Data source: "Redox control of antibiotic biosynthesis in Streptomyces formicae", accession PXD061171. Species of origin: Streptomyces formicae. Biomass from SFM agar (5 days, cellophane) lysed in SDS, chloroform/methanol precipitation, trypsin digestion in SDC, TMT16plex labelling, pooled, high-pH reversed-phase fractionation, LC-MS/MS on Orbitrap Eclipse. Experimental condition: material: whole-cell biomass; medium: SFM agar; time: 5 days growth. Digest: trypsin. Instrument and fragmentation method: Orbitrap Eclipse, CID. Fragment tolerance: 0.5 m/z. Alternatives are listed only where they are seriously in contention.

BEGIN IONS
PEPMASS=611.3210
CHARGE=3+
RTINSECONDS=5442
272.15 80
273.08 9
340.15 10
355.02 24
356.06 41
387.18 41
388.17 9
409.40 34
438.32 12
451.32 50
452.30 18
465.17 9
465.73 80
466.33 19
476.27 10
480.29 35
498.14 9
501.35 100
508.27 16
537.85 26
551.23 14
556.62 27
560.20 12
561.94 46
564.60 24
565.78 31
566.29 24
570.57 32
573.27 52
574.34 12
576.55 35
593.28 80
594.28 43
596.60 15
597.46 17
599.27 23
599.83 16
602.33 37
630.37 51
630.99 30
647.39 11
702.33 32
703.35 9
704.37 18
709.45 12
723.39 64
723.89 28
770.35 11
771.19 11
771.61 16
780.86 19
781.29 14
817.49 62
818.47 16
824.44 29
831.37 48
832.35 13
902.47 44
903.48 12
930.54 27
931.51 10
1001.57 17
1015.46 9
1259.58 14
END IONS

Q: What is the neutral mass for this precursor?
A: Using (m/z − 1.00728) × 3, the mass is 1830.941 Da.

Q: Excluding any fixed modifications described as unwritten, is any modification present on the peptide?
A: Yes. Reportable: a TMTpro tag on the N-terminus.

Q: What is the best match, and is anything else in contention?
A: [+304.2071]-NDLGLLAEEWDPR - 99%

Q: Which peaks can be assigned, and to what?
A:
| m/z | ion |
|---|---|
| 272.15 | y2 |
| 387.18 | y3 |
| 573.27 | y4 |
| 702.33 | y5 |
| 831.37 | y6 |
| 902.47 | y7 |
| 1015.46 | y8 |
| 508.27 | y8²⁺ |
| 593.28 | y10²⁺ |
| 647.39 | b3 |
| 704.37 | b4 |
| 817.49 | b5 |
| 930.54 | b6 |
| 465.73 | b6²⁺ |
| 1001.57 | b7 |
| 501.35 | b7²⁺ |
| 565.78 | b8²⁺ |
| 1259.58 | b9 |
| 630.37 | b9²⁺ |
| 723.39 | b10²⁺ |
| 780.86 | b11²⁺ |
| 388.17 | y3 iso1 |
| 574.34 | y4 iso1 |
| 703.35 | y5 iso1 |
| 818.47 | b5 iso1 |
| 832.35 | y6 iso1 |
| 903.48 | y7 iso1 |
| 931.51 | b6 iso1 |